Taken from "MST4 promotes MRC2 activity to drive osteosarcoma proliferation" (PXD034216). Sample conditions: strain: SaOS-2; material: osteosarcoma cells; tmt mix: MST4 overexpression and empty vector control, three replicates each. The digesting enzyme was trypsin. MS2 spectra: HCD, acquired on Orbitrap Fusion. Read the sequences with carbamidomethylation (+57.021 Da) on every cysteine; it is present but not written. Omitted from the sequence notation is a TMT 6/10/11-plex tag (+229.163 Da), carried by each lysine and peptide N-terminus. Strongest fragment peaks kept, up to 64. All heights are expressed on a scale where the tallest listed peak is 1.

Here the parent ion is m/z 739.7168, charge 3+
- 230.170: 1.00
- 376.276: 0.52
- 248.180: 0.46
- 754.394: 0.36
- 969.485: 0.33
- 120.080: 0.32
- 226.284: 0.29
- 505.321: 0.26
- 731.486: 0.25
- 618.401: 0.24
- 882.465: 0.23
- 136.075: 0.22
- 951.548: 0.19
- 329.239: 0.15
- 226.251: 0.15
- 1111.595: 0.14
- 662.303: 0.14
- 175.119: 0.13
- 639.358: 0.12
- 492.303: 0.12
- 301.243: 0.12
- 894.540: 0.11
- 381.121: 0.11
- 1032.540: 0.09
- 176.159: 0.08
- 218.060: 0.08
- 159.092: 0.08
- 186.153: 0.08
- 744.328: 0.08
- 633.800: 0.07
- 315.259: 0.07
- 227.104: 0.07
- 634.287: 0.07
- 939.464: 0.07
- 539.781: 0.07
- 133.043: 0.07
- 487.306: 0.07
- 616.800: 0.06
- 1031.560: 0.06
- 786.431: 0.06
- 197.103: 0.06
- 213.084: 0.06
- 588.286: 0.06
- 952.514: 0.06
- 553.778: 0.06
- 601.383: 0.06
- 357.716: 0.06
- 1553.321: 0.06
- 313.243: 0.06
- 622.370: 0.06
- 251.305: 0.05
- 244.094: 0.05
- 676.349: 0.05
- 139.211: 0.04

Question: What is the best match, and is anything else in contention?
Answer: VYFDQSHCGYLLEK 99%

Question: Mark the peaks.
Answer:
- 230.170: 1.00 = whole tag
- 376.276: 0.52 = y1
- 248.180: 0.46 = ?
- 754.394: 0.36 = b4
- 969.485: 0.33 = b6
- 120.080: 0.32 = imm. F
- 226.284: 0.29 = ?
- 505.321: 0.26 = y2
- 731.486: 0.25 = y4
- 618.401: 0.24 = y3
- 882.465: 0.23 = b5
- 136.075: 0.22 = imm. Y
- 951.548: 0.19 = ?
- 329.239: 0.15 = b1
- 226.251: 0.15 = ?
- 1111.595: 0.14 = y7
- 662.303: 0.14 = b9^2
- 175.119: 0.13 = ?
- 639.358: 0.12 = b3
- 492.303: 0.12 = b2
- 301.243: 0.12 = a1
- 894.540: 0.11 = y5
- 381.121: 0.11 = internal-CGY
- 1032.540: 0.09 = ?
- 176.159: 0.08 = ?
- 218.060: 0.08 = internal-CG
- 159.092: 0.08 = ?
- 186.153: 0.08 = ?
- 744.328: 0.08 = ?
- 633.800: 0.07 = b8^2
- 315.259: 0.07 = ?
- 227.104: 0.07 = ?
- 634.287: 0.07 = ?
- 939.464: 0.07 = ?
- 539.781: 0.07 = ?
- 133.043: 0.07 = imm. C(cam)
- 487.306: 0.07 = y2-18
- 616.800: 0.06 = ?
- 1031.560: 0.06 = ?
- 786.431: 0.06 = ?
- 197.103: 0.06 = ?
- 213.084: 0.06 = ?
- 588.286: 0.06 = ?
- 952.514: 0.06 = ?
- 553.778: 0.06 = b7^2
- 601.383: 0.06 = y3-17
- 357.716: 0.06 = ?
- 1553.321: 0.06 = ?
- 313.243: 0.06 = ?
- 622.370: 0.06 = ?
- 251.305: 0.05 = ?
- 244.094: 0.05 = internal-DQ
- 676.349: 0.05 = ?
- 139.211: 0.04 = ?

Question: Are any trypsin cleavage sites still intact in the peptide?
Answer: No site was missed.

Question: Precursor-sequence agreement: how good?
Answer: A theoretical m/z of 739.7187 puts the error at -2.5 ppm.

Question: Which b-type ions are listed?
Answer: b1, b2, b3, b4, b5, b6, b7, b8 and b9.